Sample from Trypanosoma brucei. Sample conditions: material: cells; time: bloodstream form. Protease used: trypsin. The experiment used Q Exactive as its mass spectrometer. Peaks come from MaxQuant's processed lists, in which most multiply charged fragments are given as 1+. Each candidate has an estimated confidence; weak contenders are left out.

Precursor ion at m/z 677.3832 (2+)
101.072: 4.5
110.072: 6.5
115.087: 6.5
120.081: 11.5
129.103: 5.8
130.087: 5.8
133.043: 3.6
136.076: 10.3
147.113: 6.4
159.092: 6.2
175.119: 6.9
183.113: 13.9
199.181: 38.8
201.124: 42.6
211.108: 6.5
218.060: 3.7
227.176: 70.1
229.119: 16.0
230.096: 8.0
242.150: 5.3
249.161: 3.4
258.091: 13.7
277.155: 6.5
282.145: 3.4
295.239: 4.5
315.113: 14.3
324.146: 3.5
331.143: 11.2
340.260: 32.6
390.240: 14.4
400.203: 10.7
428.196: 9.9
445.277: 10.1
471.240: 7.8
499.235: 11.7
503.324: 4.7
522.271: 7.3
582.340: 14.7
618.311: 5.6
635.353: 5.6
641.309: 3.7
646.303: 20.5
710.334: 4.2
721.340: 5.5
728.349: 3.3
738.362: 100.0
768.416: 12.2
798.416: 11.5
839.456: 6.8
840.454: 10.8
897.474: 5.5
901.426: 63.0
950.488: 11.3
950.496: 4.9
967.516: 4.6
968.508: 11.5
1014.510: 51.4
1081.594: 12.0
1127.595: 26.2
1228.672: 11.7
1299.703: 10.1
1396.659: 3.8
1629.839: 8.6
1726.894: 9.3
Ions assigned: 175.119 -> y1 +R, 641.309 -> y5, 738.362 -> y6 +P, 901.426 -> y7 +Y, 1014.510 -> y8 +L, 1127.595 -> y9 +I, 227.176 -> b2 +LL, 340.260 -> b3 +I, 721.340 -> y6-NH3, 199.181 -> a2, 249.161 -> int(LY-CO), 277.155 -> int(LY), 390.240 -> int(ILY), 503.324 -> int(LILY), 120.081 -> imm(F), 136.076 -> imm(Y)
Candidate: LLILYPMTFSR, 99%
Chemical formula: C65H104N14O15S | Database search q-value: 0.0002 | From protein: Amidinotransferase (Tb04.2L9.440, Q581V1) | Protein's organism: Trypanosoma brucei